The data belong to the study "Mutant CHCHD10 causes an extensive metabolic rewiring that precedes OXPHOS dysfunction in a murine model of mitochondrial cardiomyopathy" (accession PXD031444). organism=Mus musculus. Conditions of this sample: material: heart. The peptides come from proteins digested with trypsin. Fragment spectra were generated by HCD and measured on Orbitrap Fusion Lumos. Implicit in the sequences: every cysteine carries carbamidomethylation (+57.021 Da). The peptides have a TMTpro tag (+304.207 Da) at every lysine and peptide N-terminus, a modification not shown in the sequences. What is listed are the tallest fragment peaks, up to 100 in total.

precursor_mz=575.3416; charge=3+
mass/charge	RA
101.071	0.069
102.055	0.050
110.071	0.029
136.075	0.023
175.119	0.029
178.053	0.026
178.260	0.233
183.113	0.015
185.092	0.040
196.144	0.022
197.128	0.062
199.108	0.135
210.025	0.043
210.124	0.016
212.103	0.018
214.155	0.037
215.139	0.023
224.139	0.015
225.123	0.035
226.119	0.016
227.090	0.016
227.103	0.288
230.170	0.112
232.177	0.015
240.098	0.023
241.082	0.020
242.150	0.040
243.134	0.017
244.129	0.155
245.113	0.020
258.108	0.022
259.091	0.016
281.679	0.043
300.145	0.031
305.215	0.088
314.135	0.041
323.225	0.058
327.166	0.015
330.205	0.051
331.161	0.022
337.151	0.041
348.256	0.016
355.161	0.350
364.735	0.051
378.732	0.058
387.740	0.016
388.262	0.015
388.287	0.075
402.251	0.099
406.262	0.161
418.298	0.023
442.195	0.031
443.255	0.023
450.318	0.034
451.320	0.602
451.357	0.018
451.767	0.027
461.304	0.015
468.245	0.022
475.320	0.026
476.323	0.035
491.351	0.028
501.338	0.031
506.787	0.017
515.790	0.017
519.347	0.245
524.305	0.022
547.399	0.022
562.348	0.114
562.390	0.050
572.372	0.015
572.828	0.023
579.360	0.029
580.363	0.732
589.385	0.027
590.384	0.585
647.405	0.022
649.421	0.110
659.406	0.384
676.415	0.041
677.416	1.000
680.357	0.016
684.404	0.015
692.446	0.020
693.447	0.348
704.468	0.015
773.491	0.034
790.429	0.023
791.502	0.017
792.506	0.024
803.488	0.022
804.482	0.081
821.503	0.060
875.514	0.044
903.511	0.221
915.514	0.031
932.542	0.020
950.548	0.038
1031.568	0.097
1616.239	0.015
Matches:
* TLASPEQLEK, firm, 99%
Mods: only the fixed ones | Calculated monoisotopic mass: 1723.0013 Da | Matched intensity: 78% | Backbone bonds with an ion: 9 of 9 | Precursor neutral mass: 1723.003 Da | Residues whose order the peaks leave open: none
Fragment assignments: {"Imm-Q": 101.071, "Imm-E": 102.055, "internal-SP": 185.092, "internal-PE-CO": 199.108, "internal-QL-CO": 214.155, "internal-LE-CO": 215.139, "internal-LE-H2O": 225.123, "internal-PE": 227.103, "internal-EQ-H2O": 240.098, "internal-QL": 242.150, "internal-LE": 243.134, "internal-EQ": 258.108, "y2-H2O++": 281.679, "whole tag": 305.215, "internal-SPE": 314.135, "internal-PEQ-H2O": 337.151, "internal-PEQ": 355.161, "y4-H2O++": 402.251, "b1+": 406.262, "internal-SPEQ": 442.195, "y1+": 451.320, "internal-PEQL": 468.245, "a2+": 491.351, "b2-H2O+": 501.338, "y6-NH3++": 515.790, "b2+": 519.347, "y6++": 524.305, "y2-H2O+": 562.348, "a3+": 562.390, "b3-H2O+": 572.372, "y2+": 580.363, "b3+": 590.384, "a4+": 649.421, "b4-H2O+": 659.406, "y3-NH3+": 676.415, "b4+": 677.416, "y3+": 693.447, "y4-H2O+": 803.488, "y4-NH3+": 804.482, "y4+": 821.503, "a6+": 875.514, "b6+": 903.511, "y5-H2O+": 932.542, "y5+": 950.548, "b7+": 1031.568}